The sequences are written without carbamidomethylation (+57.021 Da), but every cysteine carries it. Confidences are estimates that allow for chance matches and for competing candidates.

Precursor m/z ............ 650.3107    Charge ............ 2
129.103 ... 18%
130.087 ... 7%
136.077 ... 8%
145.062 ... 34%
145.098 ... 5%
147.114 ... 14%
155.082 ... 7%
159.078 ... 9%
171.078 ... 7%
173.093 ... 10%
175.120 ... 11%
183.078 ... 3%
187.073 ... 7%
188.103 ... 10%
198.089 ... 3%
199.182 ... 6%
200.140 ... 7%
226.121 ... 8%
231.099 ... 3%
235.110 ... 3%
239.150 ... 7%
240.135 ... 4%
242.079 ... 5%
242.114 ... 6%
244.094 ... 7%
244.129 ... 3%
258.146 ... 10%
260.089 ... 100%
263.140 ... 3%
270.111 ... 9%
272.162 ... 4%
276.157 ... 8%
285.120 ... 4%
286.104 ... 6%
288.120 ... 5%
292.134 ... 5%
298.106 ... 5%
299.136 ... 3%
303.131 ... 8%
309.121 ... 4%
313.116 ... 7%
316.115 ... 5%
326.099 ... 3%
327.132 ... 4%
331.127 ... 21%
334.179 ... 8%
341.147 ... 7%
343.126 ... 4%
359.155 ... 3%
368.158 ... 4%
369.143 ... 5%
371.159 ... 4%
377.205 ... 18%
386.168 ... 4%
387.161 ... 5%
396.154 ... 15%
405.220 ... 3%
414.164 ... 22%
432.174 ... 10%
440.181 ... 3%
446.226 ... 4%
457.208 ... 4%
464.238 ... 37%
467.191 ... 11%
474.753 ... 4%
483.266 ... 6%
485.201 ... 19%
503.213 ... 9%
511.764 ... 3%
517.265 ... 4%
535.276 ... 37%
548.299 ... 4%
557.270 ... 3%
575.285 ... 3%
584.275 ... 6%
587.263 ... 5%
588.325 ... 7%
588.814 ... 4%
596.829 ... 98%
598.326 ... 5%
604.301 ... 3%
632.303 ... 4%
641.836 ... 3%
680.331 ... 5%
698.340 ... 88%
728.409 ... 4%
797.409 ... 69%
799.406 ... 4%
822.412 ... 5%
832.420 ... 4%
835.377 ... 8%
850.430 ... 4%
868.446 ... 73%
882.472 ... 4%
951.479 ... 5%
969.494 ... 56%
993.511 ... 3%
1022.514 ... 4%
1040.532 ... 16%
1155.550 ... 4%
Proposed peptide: SGDATAVYASTEK, probability 0.99
Modified residues: none
Error: +6.0 ppm
Cleavages seen: 11 of 12
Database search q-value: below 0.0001
Residues whose order the peaks leave open: S1-G2
Peak labels:
y1 +K 147.114
y2 +E 276.157
y3 +T 377.205
y4 +S 464.238
y5 +A 535.276
y6 +Y 698.340
y7 +V 797.409
y8 +A 868.446
y9 +T 969.494
y10 +A 1040.532
y11 +D 1155.550
b2 +SG 145.062
b3 +D 260.089
b4 +A 331.127
b5 +T 432.174
b6 +A 503.213
y1-H2O 129.103
y1-NH3 130.087
y2-H2O 258.146
y4-H2O 446.226
y5-H2O 517.265
y6-H2O 680.331
y8-H2O 850.430
y9-H2O 951.479
y10-H2O 1022.514
y10-H2O^2 511.764
b3-H2O 242.079
b4-H2O 313.116
b5-H2O 414.164
b6-H2O 485.201
b7-H2O 584.275
a4 303.131
internal-AT-CO 145.098
internal-AT-H2O 155.082
internal-AS 159.078
internal-AT 173.093
internal-DA 187.073
internal-ATA-H2O 226.121
internal-TE 231.099
internal-YA 235.110
internal-GDA 244.094
internal-ATA 244.129
internal-VY 263.140
internal-DAT-H2O 270.111
internal-TAV 272.162
internal-DAT 288.120
internal-AVY 334.179
Y immonium 136.077

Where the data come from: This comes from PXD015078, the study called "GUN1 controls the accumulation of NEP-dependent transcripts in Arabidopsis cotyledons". The sample was taken from Arabidopsis thaliana. The sample: strain: Col-0; genotype: wild type; material: seedlings (cotyledons); treatment: lincomycin; time: 6 days after sowing; extract: soluble protein fraction. The peptides come from proteins digested with trypsin. What were the spectra measured on? Q Exactive.